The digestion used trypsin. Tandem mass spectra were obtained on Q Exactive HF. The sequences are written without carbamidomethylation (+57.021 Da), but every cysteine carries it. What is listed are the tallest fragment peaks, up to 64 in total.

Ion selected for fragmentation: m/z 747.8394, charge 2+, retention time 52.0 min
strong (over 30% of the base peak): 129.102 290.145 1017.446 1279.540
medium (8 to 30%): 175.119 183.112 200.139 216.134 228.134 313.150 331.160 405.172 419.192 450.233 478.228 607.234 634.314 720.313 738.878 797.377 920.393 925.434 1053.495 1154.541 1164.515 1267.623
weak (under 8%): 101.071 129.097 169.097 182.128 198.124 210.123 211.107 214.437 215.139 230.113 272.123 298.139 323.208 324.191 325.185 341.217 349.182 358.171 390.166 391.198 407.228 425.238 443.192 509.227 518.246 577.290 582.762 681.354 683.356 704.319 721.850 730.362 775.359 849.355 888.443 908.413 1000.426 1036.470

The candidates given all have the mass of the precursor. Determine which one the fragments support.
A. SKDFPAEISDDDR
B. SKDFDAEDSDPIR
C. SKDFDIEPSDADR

A: SKDFPAEISDDDR. Matched b and y ions per candidate: 18 for A, 10 for B and 11 for C.

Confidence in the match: near certain
Identified fragments: 169.097 internal PA | 175.119 y1 | 198.124 b2-H2O | 216.134 b2 | 290.145 y2 | 298.139 internal PAE | 313.150 b3-H2O | 331.160 b3 | 391.198 internal KDF | 405.172 y3 | 450.233 a4 | 478.228 b4 | 509.227 y9 2+ | 582.762 y10 2+ | 607.234 y5 | 704.319 y12 2+ | 720.313 y6 | 775.359 b7 | 849.355 y7 | 888.443 b8 | 920.393 y8 | 1000.426 y9-NH3 | 1017.446 y9 | 1164.515 y10 | 1279.540 y11